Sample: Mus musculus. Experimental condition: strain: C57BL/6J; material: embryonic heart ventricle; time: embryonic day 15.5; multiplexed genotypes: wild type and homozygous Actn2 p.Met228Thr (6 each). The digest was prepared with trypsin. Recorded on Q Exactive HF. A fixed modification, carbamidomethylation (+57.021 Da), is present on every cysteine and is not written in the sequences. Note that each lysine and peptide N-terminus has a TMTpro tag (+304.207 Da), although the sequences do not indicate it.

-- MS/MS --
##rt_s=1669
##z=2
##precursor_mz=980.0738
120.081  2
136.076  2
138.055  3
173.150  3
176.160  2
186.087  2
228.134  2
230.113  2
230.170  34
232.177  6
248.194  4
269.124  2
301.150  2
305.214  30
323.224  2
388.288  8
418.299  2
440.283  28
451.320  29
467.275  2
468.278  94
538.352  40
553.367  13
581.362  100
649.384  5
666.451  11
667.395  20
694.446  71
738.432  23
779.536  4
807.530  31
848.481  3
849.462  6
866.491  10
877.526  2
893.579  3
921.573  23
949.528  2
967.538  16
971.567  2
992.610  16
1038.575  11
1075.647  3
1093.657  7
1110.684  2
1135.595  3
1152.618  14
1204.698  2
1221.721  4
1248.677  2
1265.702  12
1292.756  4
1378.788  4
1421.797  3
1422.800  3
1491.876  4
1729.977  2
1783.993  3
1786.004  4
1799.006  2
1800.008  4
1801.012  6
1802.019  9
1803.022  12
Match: YLILNATQAESK
Confidence: 99%
Molecular formula: C76[13C]14H149N17[15N]4O26 | Theoretical neutral mass: 1958.1334 Da | Precursor error: -0.2 ppm | Share of listed intensity explained: 85% | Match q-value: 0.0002 | Protein: 14-3-3 protein beta/alpha (Ywhab, Q9CQV8) | Residues: 106-117 | Organism: Mus musculus | Observed mass: 1958.133 Da | Order not shown by the fragments: none
Fragment assignments:
| m/z | ion |
|---|---|
| 136.076 | imm. Y |
| 186.087 | internal NA |
| 228.134 | internal LN |
| 230.113 | internal TQ |
| 301.150 | internal ATQ |
| 305.214 | cleaved tag |
| 440.283 | a1 |
| 451.320 | y1 |
| 468.278 | b1 |
| 538.352 | y2 |
| 553.367 | a2 |
| 581.362 | b2 |
| 649.384 | y3-H2O |
| 666.451 | a3 |
| 667.395 | y3 |
| 694.446 | b3 |
| 738.432 | y4 |
| 779.536 | a4 |
| 807.530 | b4 |
| 848.481 | y5-H2O |
| 849.462 | y5-NH3 |
| 866.491 | y5 |
| 893.579 | a5 |
| 921.573 | b5 |
| 949.528 | y6-H2O |
| 967.538 | y6 |
| 971.567 | p-NH3^2 |
| 992.610 | b6 |
| 1038.575 | y7 |
| 1075.647 | b7-H2O |
| 1093.657 | b7 |
| 1135.595 | y8-NH3 |
| 1152.618 | y8 |
| 1204.698 | b8-NH3 |
| 1221.721 | b8 |
| 1248.677 | y9-NH3 |
| 1265.702 | y9 |
| 1292.756 | b9 |
| 1378.788 | y10 |
| 1421.797 | b10 |
| 1422.800 | b10+i |
| 1491.876 | y11 |